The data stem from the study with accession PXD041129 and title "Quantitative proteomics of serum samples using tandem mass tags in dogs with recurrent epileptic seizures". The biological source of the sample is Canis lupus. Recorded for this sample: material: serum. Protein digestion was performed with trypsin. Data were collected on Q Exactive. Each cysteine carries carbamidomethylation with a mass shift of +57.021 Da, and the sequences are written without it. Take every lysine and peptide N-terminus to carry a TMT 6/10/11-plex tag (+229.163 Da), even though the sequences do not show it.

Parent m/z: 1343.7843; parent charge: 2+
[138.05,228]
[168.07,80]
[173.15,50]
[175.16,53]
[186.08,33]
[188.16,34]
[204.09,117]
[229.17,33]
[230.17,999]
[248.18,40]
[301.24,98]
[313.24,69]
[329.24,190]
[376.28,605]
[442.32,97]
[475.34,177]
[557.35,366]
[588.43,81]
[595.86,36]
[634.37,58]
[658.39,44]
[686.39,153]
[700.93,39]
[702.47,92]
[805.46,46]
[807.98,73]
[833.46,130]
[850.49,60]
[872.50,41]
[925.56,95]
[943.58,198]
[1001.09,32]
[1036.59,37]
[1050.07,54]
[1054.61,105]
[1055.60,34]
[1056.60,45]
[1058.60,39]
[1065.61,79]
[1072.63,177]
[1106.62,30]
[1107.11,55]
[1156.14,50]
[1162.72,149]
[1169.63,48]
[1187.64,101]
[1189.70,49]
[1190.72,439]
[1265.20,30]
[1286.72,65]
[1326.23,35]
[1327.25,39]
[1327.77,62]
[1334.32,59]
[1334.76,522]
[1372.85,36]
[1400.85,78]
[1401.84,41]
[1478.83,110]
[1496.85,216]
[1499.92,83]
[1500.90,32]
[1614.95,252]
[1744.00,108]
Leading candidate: VLDEFKPLVDEP(+15.99)QNLVK, likely, 75%
Fragment ions: {"230.17": "cleaved tag", "376.28": "y_1", "1334.76": "parent-H2O++", "1190.72": "b_6", "557.35": "b_3", "1614.95": "b_10", "1496.85": "y_11", "943.58": "y_6", "329.24": "b_1", "475.34": "y_2", "1072.63": "y_7", "686.39": "b_4", "1162.72": "a_6", "833.46": "b_5", "1478.83": "y_11-H2O", "1744.00": "b_11", "1054.61": "y_7-H2O", "1187.64": "y_8", "301.24": "a_1", "442.32": "b_2", "702.47": "y_4", "1499.92": "b_9", "588.43": "y_3", "1065.61": "y_14++", "1400.85": "b_8", "807.98": "b_10++", "1286.72": "y_9", "634.37": "int EFK", "1050.07": "b_14++", "1156.14": "b_16++", "1169.63": "y_8-H2O", "805.46": "a_5", "1056.60": "y_14-H2O++", "872.50": "b_11++", "700.93": "b_8++", "1055.60": "y_7-NH3", "1001.09": "y_13++", "1106.62": "b_15++"}